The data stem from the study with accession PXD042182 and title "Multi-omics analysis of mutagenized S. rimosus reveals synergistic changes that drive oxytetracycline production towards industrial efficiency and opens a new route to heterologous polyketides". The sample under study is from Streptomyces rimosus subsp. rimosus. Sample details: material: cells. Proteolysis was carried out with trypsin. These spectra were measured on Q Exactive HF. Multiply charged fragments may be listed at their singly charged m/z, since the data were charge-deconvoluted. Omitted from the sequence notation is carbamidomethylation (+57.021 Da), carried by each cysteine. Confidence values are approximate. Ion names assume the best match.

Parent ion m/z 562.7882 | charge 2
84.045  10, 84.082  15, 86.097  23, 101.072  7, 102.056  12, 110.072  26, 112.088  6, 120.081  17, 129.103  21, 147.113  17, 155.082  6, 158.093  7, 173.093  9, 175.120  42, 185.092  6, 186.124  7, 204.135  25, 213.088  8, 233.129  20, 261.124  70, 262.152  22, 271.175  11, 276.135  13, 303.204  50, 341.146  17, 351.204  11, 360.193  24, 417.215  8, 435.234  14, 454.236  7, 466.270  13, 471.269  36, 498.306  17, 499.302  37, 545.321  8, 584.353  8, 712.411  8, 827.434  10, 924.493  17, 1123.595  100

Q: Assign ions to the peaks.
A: 84.045 is immonium E-H2O; 86.097 is immonium L/I; 101.072 is immonium Q; 102.056 is immonium E; 112.088 is immonium R-NH3; 158.093 is y1-NH3; 173.093 is a2; 175.120 is y1; 341.146 is int PDQ; 471.269 is y5; 584.353 is y6; 712.411 is y7; 827.434 is y8; 924.493 is y9

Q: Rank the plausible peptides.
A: AEPDQLPAGAR
Assignment confidence: 0.99
Next best: n/a